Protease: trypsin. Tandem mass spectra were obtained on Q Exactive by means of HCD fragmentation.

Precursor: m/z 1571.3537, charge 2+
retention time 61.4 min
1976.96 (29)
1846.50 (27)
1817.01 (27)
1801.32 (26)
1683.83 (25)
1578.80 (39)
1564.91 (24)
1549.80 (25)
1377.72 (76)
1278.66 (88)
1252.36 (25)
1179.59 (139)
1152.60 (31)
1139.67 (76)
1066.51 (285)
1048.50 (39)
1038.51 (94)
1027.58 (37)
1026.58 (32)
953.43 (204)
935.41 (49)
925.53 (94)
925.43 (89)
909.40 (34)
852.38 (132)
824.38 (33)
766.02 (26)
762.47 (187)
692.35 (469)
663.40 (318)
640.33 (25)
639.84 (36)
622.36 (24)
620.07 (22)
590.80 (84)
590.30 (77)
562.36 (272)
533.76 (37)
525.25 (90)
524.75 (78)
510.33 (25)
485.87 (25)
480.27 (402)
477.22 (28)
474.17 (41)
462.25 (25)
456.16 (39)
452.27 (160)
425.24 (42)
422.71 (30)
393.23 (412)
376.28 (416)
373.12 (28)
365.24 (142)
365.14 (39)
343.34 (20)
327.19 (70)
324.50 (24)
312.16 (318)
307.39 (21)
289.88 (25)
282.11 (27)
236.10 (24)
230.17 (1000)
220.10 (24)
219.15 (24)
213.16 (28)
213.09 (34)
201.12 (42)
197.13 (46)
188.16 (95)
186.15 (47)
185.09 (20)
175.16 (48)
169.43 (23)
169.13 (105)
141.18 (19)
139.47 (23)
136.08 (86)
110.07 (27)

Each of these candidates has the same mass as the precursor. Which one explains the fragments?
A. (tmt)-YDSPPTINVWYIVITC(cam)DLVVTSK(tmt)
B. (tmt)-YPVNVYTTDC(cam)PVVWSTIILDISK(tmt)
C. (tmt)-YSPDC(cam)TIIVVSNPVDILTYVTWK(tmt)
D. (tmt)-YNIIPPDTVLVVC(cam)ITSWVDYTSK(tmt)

C
Count the b and y ions that match: 3 for A, 2 for B, 17 for C and 2 for D.

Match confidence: confident
Peak annotations:
| m/z | ion |
|---|---|
| 136.08 | Imm-Y |
| 169.13 | int PV-CO |
| 185.09 | int SP |
| 197.13 | int PV |
| 201.12 | int VT |
| 213.09 | int PD |
| 213.16 | int IV |
| 230.17 | whole tag |
| 312.16 | int PVD |
| 365.24 | a_1 |
| 373.12 | int PDC(cam) |
| 376.28 | y_1 |
| 393.23 | b_1 |
| 425.24 | int PVDI |
| 452.27 | a_2 |
| 462.25 | b_2-H2O |
| 474.17 | int PDC(cam)T |
| 480.27 | b_2 |
| 562.36 | y_2 |
| 663.40 | y_3 |
| 692.35 | b_4 |
| 762.47 | y_4 |
| 824.38 | a_5 |
| 852.38 | b_5 |
| 925.43 | a_6 |
| 925.53 | y_5 |
| 935.41 | b_6-H2O |
| 953.43 | b_6 |
| 1026.58 | y_6 |
| 1027.58 | y_6 iso1 |
| 1038.51 | a_7 |
| 1048.50 | b_7-H2O |
| 1066.51 | b_7 |
| 1139.67 | y_7 |
| 1179.59 | b_8 |
| 1278.66 | b_9 |
| 1377.72 | b_10 |
| 1578.80 | b_12 |